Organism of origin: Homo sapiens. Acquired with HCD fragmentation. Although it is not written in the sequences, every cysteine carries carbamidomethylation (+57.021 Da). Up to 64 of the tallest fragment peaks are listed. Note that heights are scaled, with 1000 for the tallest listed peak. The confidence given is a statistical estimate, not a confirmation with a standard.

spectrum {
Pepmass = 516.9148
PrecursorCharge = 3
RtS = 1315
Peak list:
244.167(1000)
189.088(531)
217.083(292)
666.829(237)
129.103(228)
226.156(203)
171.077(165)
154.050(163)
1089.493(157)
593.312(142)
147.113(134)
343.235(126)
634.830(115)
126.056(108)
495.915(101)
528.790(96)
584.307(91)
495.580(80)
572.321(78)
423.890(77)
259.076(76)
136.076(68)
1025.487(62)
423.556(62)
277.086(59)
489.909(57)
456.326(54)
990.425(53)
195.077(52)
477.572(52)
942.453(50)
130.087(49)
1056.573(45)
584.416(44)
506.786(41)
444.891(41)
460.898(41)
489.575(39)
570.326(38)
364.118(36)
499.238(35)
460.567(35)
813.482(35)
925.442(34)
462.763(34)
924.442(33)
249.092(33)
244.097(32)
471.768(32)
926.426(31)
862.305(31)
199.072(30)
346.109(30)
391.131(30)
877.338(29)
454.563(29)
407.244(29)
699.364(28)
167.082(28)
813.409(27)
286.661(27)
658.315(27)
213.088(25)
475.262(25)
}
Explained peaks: y1 (147.113), y2 (244.167), y3 (343.235), y5 (584.416), y7 (813.482), y7²⁺ (407.244), y8²⁺ (471.768), y9 (1056.573), y9²⁺ (528.790), y10²⁺ (593.312), y11²⁺ (666.829), y11³⁺ (444.891), b2 (217.083), b3 (364.118), y1-H2O (129.103), y1-NH3 (130.087), y2-H2O (226.156), y8-H2O²⁺ (462.763), y10-H2O²⁺ (584.307), y11-CH4SO²⁺ (634.830), y11-NH3²⁺ (658.315), b2-H2O (199.072), b3-H2O (346.109), a2 (189.088), precursor-CH4SO³⁺ (495.580), int EM[+15.9949]-CO (249.092), int EM[+15.9949]-H2O (259.076), int EM[+15.9949] (277.086), int M[+15.9949]EN (391.131), precursor-CH4SO³⁺ 13C (495.915)
Top hit: SEM[+15.9949]ENENDKIVPK
Confidence: very high, 99%
Modifications: oxidation on M3
Theoretical neutral mass: 1547.7137 Da
Mass error: +5.7 ppm
Matched intensity: 68%
Source protein: DCC-interacting protein 13-beta (APPL2, Q8NEU8)
Position in protein: 420-432
Organism: Homo sapiens
Precursor neutral mass: 1547.723 Da
Order not fixed by the main ion series: S1-E2, N7-D8, K9-I10